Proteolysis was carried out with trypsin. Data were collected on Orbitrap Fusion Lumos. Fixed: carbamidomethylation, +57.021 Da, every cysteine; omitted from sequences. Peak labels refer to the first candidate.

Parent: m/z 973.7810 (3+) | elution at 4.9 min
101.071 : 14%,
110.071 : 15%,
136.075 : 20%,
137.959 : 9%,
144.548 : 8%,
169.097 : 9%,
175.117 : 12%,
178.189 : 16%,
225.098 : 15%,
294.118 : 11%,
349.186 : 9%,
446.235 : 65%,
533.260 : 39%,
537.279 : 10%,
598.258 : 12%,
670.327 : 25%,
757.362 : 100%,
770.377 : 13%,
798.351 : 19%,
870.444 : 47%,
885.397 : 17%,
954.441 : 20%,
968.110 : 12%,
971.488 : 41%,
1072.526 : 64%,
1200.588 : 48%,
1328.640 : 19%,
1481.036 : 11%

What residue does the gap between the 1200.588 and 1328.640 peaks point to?
With a residue mass of 128.059, glutamine (Q) matches the gap of 128.052.

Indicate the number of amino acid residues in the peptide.
The peptide has 27 residues.

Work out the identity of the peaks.
175.12 (y1 +R), 349.19 (y3 +SS), 446.24 (y4 +P), 533.26 (y5 +S), 670.33 (y6 +H), 757.36 (y7 +S), 870.44 (y8 +I), 971.49 (y9 +T), 1072.53 (y10 +T), 1200.59 (y11 +Q), 1328.64 (y12 +Q), 798.35 (b7), 885.40 (b8 +S), 968.11 (prec-NH3³⁺), 169.10 (int. PA), 225.10 (int. HS), 101.07 (immonium Q), 110.07 (immonium H), 136.08 (immonium Y)

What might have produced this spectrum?
LSQNSMHSSPASSNYQQTTISHSPSSR
Confidence in the match: very high

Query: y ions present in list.
y1, y3, y4, y5, y6, y7, y8, y9, y10, y11 and y12.